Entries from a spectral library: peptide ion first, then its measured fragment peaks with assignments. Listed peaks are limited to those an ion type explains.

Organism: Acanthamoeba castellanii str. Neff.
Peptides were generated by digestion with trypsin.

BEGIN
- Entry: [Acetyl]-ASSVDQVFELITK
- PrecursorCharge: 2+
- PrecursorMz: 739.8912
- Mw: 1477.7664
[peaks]
- 1191.66:12 = y10
- 1092.59:100 = y9
- 1075.58:5 = y9-NH3
- 1074.57:5 = y9-H2O
- 977.56:20 = y8
- 960.54:9 = y8-NH3
- 959.55:1 = y8-H2O
- 876.41:1 = b8
- 849.51:29 = y7
- 750.44:59 = y6
- 729.34:17 = b7
- 711.33:2 = b7-H2O
- 630.27:3 = b6
- 612.26:1 = b6-H2O
- 603.37:15 = y5
- 585.36:2 = y5-H2O
- 503.28:2 = internal-FELI
- 502.21:6 = b5
- 490.23:3 = internal-DQVF
- 489.27:5 = internal-VFEL
- 484.20:3 = b5-H2O
- 474.33:21 = y4
- 442.23:1 = internal-VDQV
- 430.19:1 = internal-SVDQ
- 390.20:11 = internal-FEL
- 389.17:9 = internal-SSVD
- 387.19:16 = b4
- 376.19:4 = internal-VFE
- 369.18:37 = b4-H2O
- 361.24:20 = y3
- 359.19:3 = a4
- 343.16:14 = internal-VDQ
- 302.14:3 = internal-SVD
- 288.12:17 = b3
- 277.12:7 = internal-FE
- 274.14:2 = internal-SSV
- 270.11:77 = b3-H2O
- 256.13:6 = internal-SSV-H2O
- 248.16:34 = y2
- 244.09:7 = internal-DQ
- 230.15:4 = y2-H2O
- 228.13:2 = internal-QV
- 215.10:2 = internal-VD
- 201.09:7 = b2
- 200.14:1 = internal-QV-CO
- 187.11:4 = internal-SV
- 183.08:8 = b2-H2O
- 175.07:4 = internal-SS
- 159.11:8 = internal-SV-CO
- 157.06:3 = internal-SS-H2O
- 147.11:11 = y1
- 147.08:4 = internal-SS-CO
- 130.09:5 = y1-NH3
- 129.10:5 = y1-H2O
- 120.08:2 = imm. F
- 114.06:13 = b1
END
How sure: 99%

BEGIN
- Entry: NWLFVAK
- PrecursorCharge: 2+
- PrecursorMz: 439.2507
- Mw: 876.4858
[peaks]
- 763.45:9 = y6
- 746.42:19 = y6-NH3
- 643.32:2 = b5-NH3
- 577.37:100 = y5
- 464.29:69 = y4
- 447.24:2 = internal-WLF
- 430.74:5 = prec-NH3(2+)
- 414.21:9 = b3
- 397.19:2 = b3-NH3
- 360.23:19 = internal-LFV
- 318.18:5 = internal-FVA
- 317.22:36 = y3
- 301.13:15 = b2
- 300.17:6 = internal-WL
- 284.10:14 = b2-NH3
- 283.12:4 = b2-H2O
- 273.13:77 = a2
- 272.18:5 = internal-WL-CO
- 261.16:31 = internal-LF
- 247.15:7 = internal-FV
- 233.16:10 = internal-LF-CO
- 219.15:2 = internal-FV-CO
- 218.15:67 = y2
- 201.12:2 = y2-NH3
- 200.14:12 = y2-H2O
- 171.11:2 = internal-VA
- 159.09:32 = imm. W
- 147.11:34 = y1
- 143.12:2 = internal-VA-CO
- 130.09:18 = y1-NH3
- 129.10:32 = y1-H2O
- 120.08:13 = imm. F
END
How sure: 99%

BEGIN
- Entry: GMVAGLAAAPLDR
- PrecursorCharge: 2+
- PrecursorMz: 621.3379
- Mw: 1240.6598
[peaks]
- 1053.60:6 = y11
- 954.54:64 = y10
- 883.50:83 = y9
- 826.48:25 = y8
- 713.39:100 = y7
- 653.34:1 = b8-H2O
- 642.36:70 = y6
- 600.31:4 = b7
- 582.31:2 = b7-H2O
- 571.32:37 = y5
- 554.29:3 = y5-NH3
- 529.28:4 = b6
- 511.27:2 = b6-H2O
- 500.28:29 = y4
- 483.25:11 = y4-NH3
- 416.20:4 = b5
- 388.20:3 = a5
- 359.17:5 = b4
- 353.22:3 = internal-AAPL
- 331.18:3 = a4
- 326.17:2 = internal-PLD
- 313.19:4 = internal-AGLA
- 288.14:30 = b3
- 242.15:6 = internal-AGL
- 228.13:6 = internal-VAG
- 211.14:2 = internal-PL
- 189.07:35 = b2
- 183.15:2 = internal-PL-CO
- 175.12:25 = y1
- 171.11:8 = internal-VA
- 161.07:11 = a2
- 143.12:11 = internal-VA-CO
- 104.05:3 = imm. M
END
How sure: 99%

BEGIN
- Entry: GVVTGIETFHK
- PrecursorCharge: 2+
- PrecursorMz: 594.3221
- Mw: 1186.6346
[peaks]
- 1031.55:25 = y9
- 932.48:100 = y8
- 914.47:9 = y8-H2O
- 831.44:54 = y7
- 774.42:11 = y6
- 661.33:24 = y5
- 643.31:4 = y5-H2O
- 532.29:13 = y4
- 431.24:7 = y3
- 416.22:5 = y7(2+)
- 371.23:6 = internal-VTGI
- 284.17:15 = y2
- 266.16:7 = y2-H2O
- 256.16:12 = b3
- 157.10:27 = b2
- 147.11:13 = y1
- 130.09:10 = y1-NH3
- 129.10:53 = a2
- 120.08:12 = imm. F
- 110.07:26 = imm. H
- 102.06:5 = imm. E
END
How sure: 99%

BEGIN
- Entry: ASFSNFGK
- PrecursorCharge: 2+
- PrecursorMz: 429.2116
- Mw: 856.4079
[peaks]
- 786.38:39 = y7
- 768.37:12 = y7-H2O
- 711.31:3 = b7
- 699.35:91 = y6
- 682.32:4 = y6-NH3
- 681.33:6 = y6-H2O
- 552.28:100 = y5
- 535.25:5 = y5-NH3
- 534.27:3 = y5-H2O
- 496.22:3 = internal-FSNF
- 465.25:22 = y4
- 448.22:5 = y4-NH3
- 406.17:3 = internal-SNFG
- 351.20:27 = y3
- 349.15:8 = internal-FSN
- 331.14:3 = internal-FSN-H2O
- 319.14:1 = internal-NFG
- 288.13:3 = b3-H2O
- 235.11:12 = internal-SF
- 217.10:4 = internal-SF-H2O
- 207.11:31 = internal-SF-CO
- 204.13:18 = y2
- 202.08:7 = internal-SN
- 159.08:28 = b2
- 147.11:11 = y1
- 141.07:2 = b2-H2O
- 131.08:38 = a2
- 130.09:5 = y1-NH3
- 129.10:20 = y1-H2O
- 120.08:87 = imm. F
END
How sure: 99%